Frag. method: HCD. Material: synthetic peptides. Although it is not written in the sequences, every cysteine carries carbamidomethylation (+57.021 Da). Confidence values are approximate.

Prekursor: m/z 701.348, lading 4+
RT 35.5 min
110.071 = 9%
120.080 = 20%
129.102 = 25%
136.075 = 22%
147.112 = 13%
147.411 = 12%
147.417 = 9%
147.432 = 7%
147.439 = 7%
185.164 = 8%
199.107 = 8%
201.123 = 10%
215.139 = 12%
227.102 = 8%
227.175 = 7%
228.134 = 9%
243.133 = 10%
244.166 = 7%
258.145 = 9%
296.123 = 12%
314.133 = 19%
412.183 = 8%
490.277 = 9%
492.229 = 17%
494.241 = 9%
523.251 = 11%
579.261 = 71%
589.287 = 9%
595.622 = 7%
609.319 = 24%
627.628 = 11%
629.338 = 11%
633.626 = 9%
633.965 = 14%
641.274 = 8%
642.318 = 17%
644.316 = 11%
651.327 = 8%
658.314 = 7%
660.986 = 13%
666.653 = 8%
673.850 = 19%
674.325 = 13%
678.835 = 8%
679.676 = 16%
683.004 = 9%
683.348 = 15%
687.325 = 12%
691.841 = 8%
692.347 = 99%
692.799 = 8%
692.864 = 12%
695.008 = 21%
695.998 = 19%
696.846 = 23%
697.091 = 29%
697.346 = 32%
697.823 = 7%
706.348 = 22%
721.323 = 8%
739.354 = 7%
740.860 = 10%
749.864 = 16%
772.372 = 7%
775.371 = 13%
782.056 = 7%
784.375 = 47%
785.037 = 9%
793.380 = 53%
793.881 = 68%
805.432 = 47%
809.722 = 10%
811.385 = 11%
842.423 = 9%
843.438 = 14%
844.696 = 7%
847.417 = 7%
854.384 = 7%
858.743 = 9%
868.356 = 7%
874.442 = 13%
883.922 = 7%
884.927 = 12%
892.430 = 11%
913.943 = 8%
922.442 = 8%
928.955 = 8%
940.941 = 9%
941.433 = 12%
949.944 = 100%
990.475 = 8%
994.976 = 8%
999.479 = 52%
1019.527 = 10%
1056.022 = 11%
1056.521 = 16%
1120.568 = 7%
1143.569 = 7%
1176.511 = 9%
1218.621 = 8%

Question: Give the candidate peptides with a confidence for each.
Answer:
1. SRFVPSACHLQQSSPTDVLLSSEEK (confidence 99%)

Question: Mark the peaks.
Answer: b17^2+ (949.944) | y6 (692.347) | y5 (579.261) | b14^2+ 13C (793.881) | b14^2+ (793.380) | b18^2+ (999.479) | y7 (805.432) | b14-H2O^2+ (784.375) | b12-H2O^2+ (697.346) | p-NH3^4+ (697.091) | y1-H2O (129.102) | y11^2+ (609.319) | p-H2O^4+ (696.846) | b12^2+ (706.348) | F immonium (120.080) | int(PTD) (314.133) | y4 (492.229) | b11^2+ (642.318) | b19^2+ 13C (1056.521) | b13^2+ (749.864) | b17^3+ 13C (633.965) | y1 (147.112) | b17-NH3^2+ (941.433) | int(PTD-H2O) (296.123) | b16^2+ (892.430) | y12-NH3^2+ (644.316) | b19^2+ (1056.022) | int(LS) (201.123) | b13-H2O^2+ (740.860) | y9 (1019.527) | b17-H2O^2+ (940.941) | y2-H2O (258.145) | H immonium (110.071) | b4 (490.277) | b17^3+ (633.626) | b18^3+ (666.653) | int(PT) (199.107) | b18-H2O^2+ (990.475) | y10 (1120.568) | y20^3+ (739.354) | b16-NH3^2+ (883.922) | int(LL) (227.175)